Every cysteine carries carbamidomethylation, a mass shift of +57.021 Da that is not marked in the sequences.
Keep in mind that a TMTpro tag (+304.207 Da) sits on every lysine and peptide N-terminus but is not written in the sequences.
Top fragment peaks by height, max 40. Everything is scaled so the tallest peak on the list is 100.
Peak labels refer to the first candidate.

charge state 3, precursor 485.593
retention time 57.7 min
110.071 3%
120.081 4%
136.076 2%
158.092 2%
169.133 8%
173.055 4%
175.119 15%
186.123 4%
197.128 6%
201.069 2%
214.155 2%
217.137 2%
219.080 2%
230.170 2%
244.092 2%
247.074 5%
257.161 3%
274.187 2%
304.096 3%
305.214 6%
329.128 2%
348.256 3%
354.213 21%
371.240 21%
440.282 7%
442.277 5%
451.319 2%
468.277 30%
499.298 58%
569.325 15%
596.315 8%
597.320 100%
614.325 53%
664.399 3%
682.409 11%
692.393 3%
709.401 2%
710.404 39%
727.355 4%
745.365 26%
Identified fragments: immonium Y (136.076), y1-NH3 (158.092), int PV-CO (169.133), int DG (173.055), y1 (175.119), y3^2 (186.123), int PV (197.128), int MD-CO (219.080), int DGA (244.092), int MD (247.074), y2-NH3 (257.161), y2 (274.187), int MDG (304.096), intact tag (305.214), y3-NH3 (354.213), y3 (371.240), a1 (440.282), y4 (442.277), b1 (468.277), y5 (499.298), a2 (569.325), y6-H2O (596.315), b2 (597.320), y6 (614.325), a3 (682.409), b3-H2O (692.393), b3 (710.404), y7-H2O (727.355), y7 (745.365)
Sequences that fit:
1) YEIMDGAPVR (prob. 0.99)
Mods: only the fixed ones | Explained intensity: 95% | Neutral mass: 1453.757 Da

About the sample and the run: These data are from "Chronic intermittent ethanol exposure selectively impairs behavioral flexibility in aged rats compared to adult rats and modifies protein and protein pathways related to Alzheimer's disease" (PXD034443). Sample organism: Rattus norvegicus. Sample details: material: hippocampus; time: aged (70 weeks old at start); tmt mix: ethanol gavage and water gavage rats; fraction: 19. Digestion enzyme: trypsin. Spectrometer: Q Exactive HF.